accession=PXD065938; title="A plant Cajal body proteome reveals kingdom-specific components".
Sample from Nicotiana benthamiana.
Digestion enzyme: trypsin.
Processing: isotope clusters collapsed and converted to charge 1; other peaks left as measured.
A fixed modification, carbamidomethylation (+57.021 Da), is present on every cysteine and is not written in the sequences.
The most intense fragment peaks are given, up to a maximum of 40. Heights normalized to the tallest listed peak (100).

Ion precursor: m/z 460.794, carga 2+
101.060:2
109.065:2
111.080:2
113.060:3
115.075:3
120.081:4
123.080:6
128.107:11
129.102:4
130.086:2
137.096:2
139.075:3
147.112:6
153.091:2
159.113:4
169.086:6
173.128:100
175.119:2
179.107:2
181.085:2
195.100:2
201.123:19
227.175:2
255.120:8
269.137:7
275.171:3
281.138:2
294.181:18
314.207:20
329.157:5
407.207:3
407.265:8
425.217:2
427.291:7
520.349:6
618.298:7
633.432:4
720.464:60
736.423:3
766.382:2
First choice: SISLLIFK - very high
PTMs: none
Matched intensity: 73%
Bond coverage: 6 of 7
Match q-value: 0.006
Precursor neutral mass: 919.573 Da
Order taken from the database: S1-I2
Marked peaks: 120.081 immonium F, 129.102 y1-18, 130.086 y1-17, 147.112 y1, 173.128 a2, 201.123 b2, 227.175 int. LL, 294.181 y2, 314.207 int. ISL, 407.265 y3, 427.291 int. ISLL, 520.349 y4, 633.432 y5, 720.464 y6